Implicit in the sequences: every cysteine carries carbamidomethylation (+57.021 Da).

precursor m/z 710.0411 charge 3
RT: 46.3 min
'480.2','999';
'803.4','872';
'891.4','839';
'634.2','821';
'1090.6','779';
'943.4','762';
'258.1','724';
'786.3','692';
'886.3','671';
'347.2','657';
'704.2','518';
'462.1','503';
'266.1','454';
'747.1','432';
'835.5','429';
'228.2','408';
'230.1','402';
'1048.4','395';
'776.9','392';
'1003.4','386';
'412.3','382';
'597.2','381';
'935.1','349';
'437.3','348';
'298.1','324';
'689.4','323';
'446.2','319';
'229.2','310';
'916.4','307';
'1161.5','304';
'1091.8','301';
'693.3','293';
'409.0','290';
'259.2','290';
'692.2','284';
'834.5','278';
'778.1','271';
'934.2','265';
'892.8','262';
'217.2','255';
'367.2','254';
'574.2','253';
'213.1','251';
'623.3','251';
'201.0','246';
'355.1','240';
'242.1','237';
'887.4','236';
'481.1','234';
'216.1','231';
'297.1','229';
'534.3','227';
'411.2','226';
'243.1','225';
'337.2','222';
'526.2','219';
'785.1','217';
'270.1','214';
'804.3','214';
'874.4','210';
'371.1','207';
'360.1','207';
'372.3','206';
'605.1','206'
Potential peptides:
1. HQTIPGISGFSSLNDQVSLK (confidence 0.50)
2. HQTIPGISGFSSLNDQVSIK (confidence 0.50)
Observed mass: 2127.101 Da
Peak identities (first sequence): y3 347.2, y4 446.2, y5 574.2, y6 689.4, y7 803.4, y8 916.4, y9 1003.4, y10 1090.6, y15++ 776.9, b2 266.1, b3 367.2, b4 480.2, b6 634.2, b8 834.5, b18++ 935.1, y2-H2O 242.1, b9-NH3 874.4, b9 or b17++ 891.4, precursor-H2O+++ 704.2, b4 isotope 481.1, y7 isotope 804.3

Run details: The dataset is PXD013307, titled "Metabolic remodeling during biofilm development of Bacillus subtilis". Species of origin: Bacillus subtilis subsp. subtilis NCIB 3610 = ATCC 6051 = DSM 10. Recorded for this sample: strain: NCIB 3610; material: pellicle biofilm cells; time: 28 h. Digestion of the proteins employed trypsin. The data were collected using HCD fragmentation. Fragments were measured at unit resolution, so match them within 0.5 m/z.